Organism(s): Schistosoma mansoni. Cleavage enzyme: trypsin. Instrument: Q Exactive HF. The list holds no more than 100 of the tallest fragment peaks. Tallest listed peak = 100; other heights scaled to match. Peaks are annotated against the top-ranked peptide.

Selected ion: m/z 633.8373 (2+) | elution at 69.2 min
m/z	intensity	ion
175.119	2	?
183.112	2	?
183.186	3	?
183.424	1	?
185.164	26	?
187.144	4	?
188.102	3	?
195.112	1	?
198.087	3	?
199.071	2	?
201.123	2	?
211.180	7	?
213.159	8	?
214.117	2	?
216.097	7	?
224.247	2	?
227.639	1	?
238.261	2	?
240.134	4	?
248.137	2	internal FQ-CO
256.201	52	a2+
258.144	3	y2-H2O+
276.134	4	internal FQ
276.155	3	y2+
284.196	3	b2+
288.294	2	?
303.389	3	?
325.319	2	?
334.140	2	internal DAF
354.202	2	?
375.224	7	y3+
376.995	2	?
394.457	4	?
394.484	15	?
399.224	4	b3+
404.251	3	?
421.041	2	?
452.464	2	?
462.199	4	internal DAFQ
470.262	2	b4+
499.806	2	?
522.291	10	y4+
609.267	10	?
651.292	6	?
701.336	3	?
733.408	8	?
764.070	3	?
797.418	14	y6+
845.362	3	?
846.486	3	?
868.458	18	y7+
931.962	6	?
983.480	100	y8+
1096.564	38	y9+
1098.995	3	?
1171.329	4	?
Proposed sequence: [Carbamidomethyl]-LLDAFQFVEK
Posterior probability: 85%
Modifications: carbamidomethylation on the N-terminus | Calculated monoisotopic mass: 1265.6656 Da | Error: -4.4 ppm | Share of listed intensity explained: 61% | Backbone bonds with an ion: 7 of 9 | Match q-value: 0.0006 | Precursor neutral mass: 1265.660 Da | Order not fixed by the main ion series: F5-Q6, E9-K10